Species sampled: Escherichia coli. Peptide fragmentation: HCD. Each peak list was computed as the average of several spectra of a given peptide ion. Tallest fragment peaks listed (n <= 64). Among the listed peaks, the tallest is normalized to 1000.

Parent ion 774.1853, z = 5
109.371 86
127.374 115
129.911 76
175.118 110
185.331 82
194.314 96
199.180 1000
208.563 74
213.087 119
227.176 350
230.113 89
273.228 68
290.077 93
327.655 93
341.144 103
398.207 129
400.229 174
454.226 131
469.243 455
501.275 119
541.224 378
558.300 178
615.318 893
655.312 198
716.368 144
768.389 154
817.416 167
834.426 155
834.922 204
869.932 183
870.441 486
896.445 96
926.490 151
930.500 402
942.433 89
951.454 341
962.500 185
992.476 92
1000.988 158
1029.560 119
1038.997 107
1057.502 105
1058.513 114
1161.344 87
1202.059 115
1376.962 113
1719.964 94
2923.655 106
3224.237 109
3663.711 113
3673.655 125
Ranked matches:
1) LIPDEQAIIEQTLC[Carbamidomethyl]ELVDEMSC[Carbamidomethyl]HLVLTTGGTGPAR 90%
Molecular formula: C164H272N44O57S3
Intensity explained: 54%
Bond coverage: 13 of 34
Source protein: Molybdopterin adenylyltransferase (mog, P0AF03)
Species: Escherichia coli
Labelled peaks: 199.180 a2; 615.318 y7; 930.500 y10; 541.224 int. PDEQA; 227.176 b2; 951.454 y18(2+); 558.300 y6; 400.229 y4; 817.416 y9; 1000.988 y19(2+); 716.368 y8; 213.087 int. PD; 1029.560 y11; 501.275 y5; 1202.059 y22(2+); 175.118 y1; 290.077 int. C[Carbamidomethyl]E; 992.476 y19-17(2+); 942.433 y18-18(2+); 230.113 int. QT